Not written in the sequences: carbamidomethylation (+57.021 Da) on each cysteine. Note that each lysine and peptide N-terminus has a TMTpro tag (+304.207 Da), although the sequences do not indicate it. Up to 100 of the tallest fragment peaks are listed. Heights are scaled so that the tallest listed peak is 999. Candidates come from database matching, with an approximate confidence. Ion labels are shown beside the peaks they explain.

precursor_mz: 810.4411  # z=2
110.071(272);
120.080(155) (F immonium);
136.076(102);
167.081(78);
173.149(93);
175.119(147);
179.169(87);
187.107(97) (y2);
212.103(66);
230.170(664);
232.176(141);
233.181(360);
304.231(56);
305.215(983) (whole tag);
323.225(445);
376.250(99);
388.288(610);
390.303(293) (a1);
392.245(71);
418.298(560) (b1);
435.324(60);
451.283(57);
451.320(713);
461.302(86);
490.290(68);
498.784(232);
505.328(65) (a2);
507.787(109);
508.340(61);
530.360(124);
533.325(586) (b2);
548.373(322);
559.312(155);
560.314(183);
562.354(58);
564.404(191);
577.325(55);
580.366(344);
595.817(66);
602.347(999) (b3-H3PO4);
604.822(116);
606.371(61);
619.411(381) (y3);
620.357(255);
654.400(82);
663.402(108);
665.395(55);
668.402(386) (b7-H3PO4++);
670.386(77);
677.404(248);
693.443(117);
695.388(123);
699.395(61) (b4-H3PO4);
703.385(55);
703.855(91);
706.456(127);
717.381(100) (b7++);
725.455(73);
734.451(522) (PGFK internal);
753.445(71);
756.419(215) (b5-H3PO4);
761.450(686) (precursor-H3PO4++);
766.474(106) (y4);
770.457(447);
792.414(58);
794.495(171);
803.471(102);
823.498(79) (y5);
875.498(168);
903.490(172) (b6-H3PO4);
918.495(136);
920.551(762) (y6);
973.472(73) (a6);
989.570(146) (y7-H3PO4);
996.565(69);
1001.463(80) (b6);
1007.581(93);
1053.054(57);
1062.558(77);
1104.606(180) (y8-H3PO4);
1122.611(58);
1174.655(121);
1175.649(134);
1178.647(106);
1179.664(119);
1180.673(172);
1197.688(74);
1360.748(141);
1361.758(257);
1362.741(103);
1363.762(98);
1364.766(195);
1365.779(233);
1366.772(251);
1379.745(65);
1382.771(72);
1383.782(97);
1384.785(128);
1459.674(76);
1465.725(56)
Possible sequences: {"IDS(ph)PGFKPA": 0.99}
Modified residues: phosphorylation on S3
Explained intensity: 40%
Backbone bonds with an ion: 7 of 8
Source protein: Tight junction protein 1 (TJP1, Q07157)
Organism: Homo sapiens
Specificity: one end was not made by the enzyme

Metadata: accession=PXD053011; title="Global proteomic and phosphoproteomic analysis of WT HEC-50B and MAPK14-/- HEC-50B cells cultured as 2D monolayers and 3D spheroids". The sample comes from Homo sapiens. The protein sample was treated with trypsin for digestion. Setup: Orbitrap Exploris 480, HCD.